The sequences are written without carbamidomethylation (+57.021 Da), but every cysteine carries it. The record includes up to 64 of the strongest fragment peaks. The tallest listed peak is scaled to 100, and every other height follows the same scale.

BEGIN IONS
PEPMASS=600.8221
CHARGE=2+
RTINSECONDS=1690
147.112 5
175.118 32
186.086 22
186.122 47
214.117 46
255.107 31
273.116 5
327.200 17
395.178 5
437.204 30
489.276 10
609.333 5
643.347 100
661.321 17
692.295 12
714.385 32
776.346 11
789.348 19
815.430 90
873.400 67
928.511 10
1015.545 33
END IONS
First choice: GQSITAPGSGLGR (0.99)
PTMs: none
Elemental formula: C49H85N17O18
Error: +3.2 ppm
Bond coverage: 7 of 12
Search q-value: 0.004
Measured neutral mass: 1199.630 Da
Residues whose order the peaks leave open: G1-Q2, P7-G8, S9-G12
Fragment ions: 175.118 = y1, 186.086 = b2, 255.107 = b3-H2O, 273.116 = b3, 489.276 = y5, 643.347 = y7, 714.385 = y8, 815.430 = y9, 928.511 = y10, 1015.545 = y11

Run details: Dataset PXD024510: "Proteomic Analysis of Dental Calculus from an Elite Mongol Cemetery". The digesting enzyme was trypsin. The peptides were measured on Q Exactive.